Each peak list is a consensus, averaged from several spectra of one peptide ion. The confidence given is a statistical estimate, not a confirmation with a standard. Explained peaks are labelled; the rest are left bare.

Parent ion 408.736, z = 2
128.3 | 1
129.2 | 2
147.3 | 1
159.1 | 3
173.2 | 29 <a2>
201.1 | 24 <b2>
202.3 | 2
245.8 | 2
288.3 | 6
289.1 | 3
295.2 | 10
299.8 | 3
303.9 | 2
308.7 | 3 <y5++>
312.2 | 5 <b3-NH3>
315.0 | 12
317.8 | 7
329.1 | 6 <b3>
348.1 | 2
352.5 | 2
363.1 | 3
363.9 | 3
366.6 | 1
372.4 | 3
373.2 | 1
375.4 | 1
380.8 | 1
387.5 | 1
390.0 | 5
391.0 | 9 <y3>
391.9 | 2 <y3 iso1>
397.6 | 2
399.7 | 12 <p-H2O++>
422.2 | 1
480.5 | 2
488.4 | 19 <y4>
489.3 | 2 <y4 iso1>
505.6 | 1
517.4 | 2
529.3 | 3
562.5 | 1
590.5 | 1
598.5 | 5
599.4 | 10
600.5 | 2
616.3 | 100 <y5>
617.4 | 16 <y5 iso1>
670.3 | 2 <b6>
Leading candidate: TVQPLMK - good
Modified residues: none
Bond coverage: 4 of 6
Species: Escherichia coli

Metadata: The material is from Escherichia coli. These are CID spectra. Fragments were measured at unit resolution, so match them within 0.5 m/z.